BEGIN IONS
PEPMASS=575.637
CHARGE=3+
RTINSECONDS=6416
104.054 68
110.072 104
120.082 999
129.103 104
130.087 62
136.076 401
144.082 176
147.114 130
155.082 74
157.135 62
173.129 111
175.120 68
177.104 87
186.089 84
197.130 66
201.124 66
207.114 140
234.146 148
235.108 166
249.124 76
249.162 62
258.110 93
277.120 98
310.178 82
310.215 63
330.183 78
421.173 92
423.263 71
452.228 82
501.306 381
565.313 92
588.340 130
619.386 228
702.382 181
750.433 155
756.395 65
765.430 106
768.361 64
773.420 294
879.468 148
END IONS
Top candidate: FSIYAADAIANSPGLSK
Match confidence: 0.99
Runners-up: none close
Molecular formula: C78H121N19O25
Calculated mass: 1723.8781 Da
Backbone bonds with an ion: 8 of 16
Source protein: ATP synthase subunit gamma (ATP3, A0A1D8PRY3)
Organism: Candida albicans
Precursor neutral mass: 1723.889 Da
Assignments: 147.114 = y1, 234.146 = y2, 501.306 = y5, 588.340 = y6, 702.382 = y7, 773.420 = y8, 235.108 = b2, 768.361 = b7, 129.103 = y1-H2O, 130.087 = y1-NH3, 756.395 = y8-NH3, 330.183 = b3-H2O, 207.114 = a2, 155.082 = PG internal, 173.129 = SI-CO internal, 186.089 = AN internal, 201.124 = SI internal, 258.110 = AAD internal, 421.173 = YAAD internal, 120.082 = Imm-F, 136.076 = Imm-Y

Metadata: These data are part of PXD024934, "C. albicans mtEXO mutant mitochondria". The biological material was derived from Candida albicans. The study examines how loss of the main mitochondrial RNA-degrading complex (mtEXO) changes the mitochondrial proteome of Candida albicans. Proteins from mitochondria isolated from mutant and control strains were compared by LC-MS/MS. The protease here was trypsin. Spectra were acquired by HCD fragmentation; the instrument was LTQ Orbitrap Elite.